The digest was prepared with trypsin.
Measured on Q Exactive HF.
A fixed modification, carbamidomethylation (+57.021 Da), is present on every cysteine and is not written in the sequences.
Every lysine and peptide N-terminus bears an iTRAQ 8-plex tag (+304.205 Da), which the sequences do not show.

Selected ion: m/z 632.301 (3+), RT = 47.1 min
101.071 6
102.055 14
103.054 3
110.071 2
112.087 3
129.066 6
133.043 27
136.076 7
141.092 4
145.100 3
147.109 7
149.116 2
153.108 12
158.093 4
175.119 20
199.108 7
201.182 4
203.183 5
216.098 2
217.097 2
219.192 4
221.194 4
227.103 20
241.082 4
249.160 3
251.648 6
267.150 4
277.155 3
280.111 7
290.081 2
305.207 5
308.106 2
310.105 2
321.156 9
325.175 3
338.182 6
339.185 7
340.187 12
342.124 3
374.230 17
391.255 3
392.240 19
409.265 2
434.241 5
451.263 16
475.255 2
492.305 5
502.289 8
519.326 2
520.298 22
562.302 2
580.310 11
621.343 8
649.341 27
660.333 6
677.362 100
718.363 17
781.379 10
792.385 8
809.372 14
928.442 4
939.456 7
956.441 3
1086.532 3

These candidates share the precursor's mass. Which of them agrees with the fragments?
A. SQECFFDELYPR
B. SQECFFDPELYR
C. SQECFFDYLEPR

SQECFFDPELYR, choice B.

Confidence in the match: 0.99
Peak annotations:
y5: 677.362
b3: 649.341
immonium C(cam): 133.043
b2: 520.298
int PE: 227.103
y1: 175.119
b1: 392.240
y3: 451.263
b4: 809.372
immonium E: 102.055
int PEL: 340.187
y4: 580.310
a4: 781.379
y2-NH3: 321.156
a3: 621.343
b2-H2O: 502.289
y6: 792.385
y7: 939.456
int CF-CO: 280.111
immonium Y: 136.076
y5^2: 339.185
int PE-CO: 199.108
y5-NH3: 660.333
immonium Q: 101.071
y2: 338.182
y3-NH3: 434.241
a2: 492.305
a5: 928.442
y1-NH3: 158.093
y8: 1086.532
int LY-CO: 249.160
int LY: 277.155
b5: 956.441
immonium R-NH3: 112.087
y4-H2O: 562.302
int EC: 290.081
int CF: 308.106